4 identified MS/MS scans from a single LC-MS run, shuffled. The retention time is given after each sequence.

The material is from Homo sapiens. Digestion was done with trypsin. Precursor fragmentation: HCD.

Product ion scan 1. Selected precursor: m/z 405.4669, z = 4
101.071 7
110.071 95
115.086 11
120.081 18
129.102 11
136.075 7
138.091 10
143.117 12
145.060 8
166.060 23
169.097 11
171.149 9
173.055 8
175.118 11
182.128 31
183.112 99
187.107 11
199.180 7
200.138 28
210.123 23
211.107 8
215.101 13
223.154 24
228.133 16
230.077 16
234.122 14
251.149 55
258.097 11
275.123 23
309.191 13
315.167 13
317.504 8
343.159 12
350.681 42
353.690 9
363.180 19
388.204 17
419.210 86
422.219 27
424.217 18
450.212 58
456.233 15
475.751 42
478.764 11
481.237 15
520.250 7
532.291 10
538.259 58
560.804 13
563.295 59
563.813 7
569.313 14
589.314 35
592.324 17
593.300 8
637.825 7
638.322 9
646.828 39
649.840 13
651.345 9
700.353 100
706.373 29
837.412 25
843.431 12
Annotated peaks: 175.118 [y1 +R]; 363.180 [y3 +GM]; 450.212 [y4 +S]; 563.295 [y5 +I]; 700.353 [y6 +H]; 350.681 [y6^2]; 234.122 [y6^3]; 837.412 [y7 +H]; 419.210 [y7^2]; 475.751 [y8^2 +I]; 317.504 [y8^3]; 532.291 [y9^2 +I]; 560.804 [y10^2 +G]; 589.314 [y11^2 +G]; 646.828 [y12^2 +D]; 228.133 [b2 +QV]; 637.825 [y12-18^2]; 210.123 [b2-18]; 211.107 [b2-17]; 309.191 [b3-18]; 424.217 [b4-18]; 481.237 [b5-18]; 538.259 [b6-18]; 651.345 [b7-18]; 101.071 [a1]; 200.138 [a2]; 145.060 [internal SG]; 173.055 [internal DG]; 187.107 [internal VD-28]; 215.101 [internal VD]; 223.154 [internal IH-28]; 230.077 [internal DGG]; 251.149 [internal IH]; 275.123 [internal HH]; 343.159 [internal DGGI]; 388.204 [internal IHH]; 110.071 [Imm-H]; 638.322 [y12-18^2 isotope]
Candidate peptides:
1. QVVDGGIIHHISGMR, probability 0.99
Eluted at 48.2 min

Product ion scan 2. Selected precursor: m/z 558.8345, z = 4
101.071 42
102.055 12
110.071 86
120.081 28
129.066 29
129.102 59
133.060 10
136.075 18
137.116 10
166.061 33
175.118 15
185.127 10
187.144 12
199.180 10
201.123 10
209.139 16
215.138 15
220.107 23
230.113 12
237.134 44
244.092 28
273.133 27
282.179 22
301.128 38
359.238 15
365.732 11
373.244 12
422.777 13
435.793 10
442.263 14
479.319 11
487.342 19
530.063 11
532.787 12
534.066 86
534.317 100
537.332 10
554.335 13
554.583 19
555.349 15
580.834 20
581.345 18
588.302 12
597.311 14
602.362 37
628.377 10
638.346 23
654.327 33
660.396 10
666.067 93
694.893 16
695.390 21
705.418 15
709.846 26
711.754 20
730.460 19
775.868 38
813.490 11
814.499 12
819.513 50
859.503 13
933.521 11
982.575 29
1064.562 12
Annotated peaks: 175.118 [y1 +R]; 359.238 [y3 +LA]; 487.342 [y4 +K]; 602.362 [y5 +D]; 730.460 [y6 +K]; 365.732 [y6^2]; 859.503 [y7 +E]; 580.834 [y10^2 +STL]; 638.346 [y11^2 +D]; 694.893 [y12^2 +L]; 628.377 [y16^3]; 666.067 [y17^3 +L]; 711.754 [y18^3 +H]; 534.066 [y18^4]; 237.134 [b2 +VH]; 422.777 [b7^2]; 479.319 [b8^2 +L]; 209.139 [a2]; 554.335 [precursor-18^4]; 554.583 [precursor-17^4]; 102.055 [Imm-E]; 110.071 [Imm-H]; 534.317 [y18^4 isotope]; 695.390 [y12^2 isotope]
Candidate peptides:
1. VHLRPLKLDSTLEKDKLAR, probability 0.99
Eluted at 42.5 min

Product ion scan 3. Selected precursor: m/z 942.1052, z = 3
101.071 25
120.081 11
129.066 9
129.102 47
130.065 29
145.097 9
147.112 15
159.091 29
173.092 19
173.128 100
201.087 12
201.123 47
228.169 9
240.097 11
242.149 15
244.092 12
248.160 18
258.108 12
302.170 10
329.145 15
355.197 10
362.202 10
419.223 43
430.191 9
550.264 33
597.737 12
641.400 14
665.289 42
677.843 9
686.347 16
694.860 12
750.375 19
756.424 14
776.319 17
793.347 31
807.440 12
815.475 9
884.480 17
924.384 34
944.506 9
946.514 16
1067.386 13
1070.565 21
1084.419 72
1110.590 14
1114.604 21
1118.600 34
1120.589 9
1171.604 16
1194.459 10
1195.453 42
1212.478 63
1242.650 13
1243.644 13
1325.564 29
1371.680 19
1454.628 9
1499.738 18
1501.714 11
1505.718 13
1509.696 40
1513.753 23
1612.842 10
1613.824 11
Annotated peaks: 147.112 [y1 +K]; 248.160 [y2 +T]; 362.202 [y3 +N]; 419.223 [y4 +G]; 550.264 [y5 +M]; 665.289 [y6 +D]; 793.347 [y7 +Q]; 924.384 [y8 +M]; 1084.419 [y9 +C(+57.02)]; 1212.478 [y10 +Q]; 1325.564 [y11 +I]; 228.169 [b2 +VK]; 641.400 [b6]; 756.424 [b7 +D]; 884.480 [b8 +Q]; 1070.565 [b9 +W]; 1171.604 [b10 +T]; 1242.650 [b11 +A]; 1371.680 [b12 +E]; 686.347 [b12^2]; 1499.738 [b13 +Q]; 750.375 [b13^2]; 1612.842 [b14 +I]; 129.102 [y1-18]; 173.092 [y3-17^2]; 776.319 [y7-17]; 1067.386 [y9-17]; 1194.459 [y10-18]; 1195.453 [y10-17]; 597.737 [y10-18^2]; 201.087 [internal AE]; 240.097 [internal EQ-18]; 242.149 [internal QI]; 244.092 [internal DQ]; 258.108 [internal EQ]; 329.145 [internal AEQ]; 430.191 [internal TAEQ]; 101.071 [Imm-Q]; 159.091 [Imm-W]; 1243.644 [b11 isotope]
Candidate peptides:
1. VKSVNLDQWTAEQIQC(+57.02)MQDMGNTK, probability 0.99
Eluted at 76.1 min

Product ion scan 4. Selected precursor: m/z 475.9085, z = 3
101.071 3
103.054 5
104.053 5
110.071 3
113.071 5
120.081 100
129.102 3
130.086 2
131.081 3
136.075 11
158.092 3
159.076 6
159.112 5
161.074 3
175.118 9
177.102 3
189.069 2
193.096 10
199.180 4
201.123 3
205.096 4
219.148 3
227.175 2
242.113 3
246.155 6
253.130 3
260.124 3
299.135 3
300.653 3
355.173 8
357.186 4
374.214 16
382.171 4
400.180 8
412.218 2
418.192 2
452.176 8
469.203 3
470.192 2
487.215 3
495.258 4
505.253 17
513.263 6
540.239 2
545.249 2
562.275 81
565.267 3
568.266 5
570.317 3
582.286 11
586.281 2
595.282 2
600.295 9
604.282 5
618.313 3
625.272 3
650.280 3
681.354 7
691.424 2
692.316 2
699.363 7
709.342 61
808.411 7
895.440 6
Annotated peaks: 175.118 [y1 +R]; 246.155 [y2 +A]; 374.214 [y3 +Q]; 505.253 [y4 +M]; 253.130 [y4^2]; 562.275 [y5 +G]; 709.342 [y6 +F]; 355.173 [y6^2]; 808.411 [y7 +V]; 895.440 [y8 +S]; 159.076 [b2 +TG]; 260.124 [b3 +T]; 418.192 [b5 +GT]; 618.313 [b7 +LS]; 158.092 [y1-17]; 357.186 [y3-17]; 545.249 [y5-17]; 692.316 [y6-17]; 242.113 [b3-18]; 299.135 [b4-18]; 400.180 [b5-18]; 513.263 [b6-18]; 600.295 [b7-18]; 699.363 [b8-18]; 131.081 [a2]; 161.074 [internal GM-28]; 177.102 [internal FG-28]; 189.069 [internal GM]; 201.123 [internal LS]; 205.096 [internal FG]; 101.071 [Imm-Q]; 104.053 [Imm-M]; 120.081 [Imm-F]
Candidate peptides:
1. TGTGTLSVFGMQAR, probability 0.99
Eluted at 61.9 min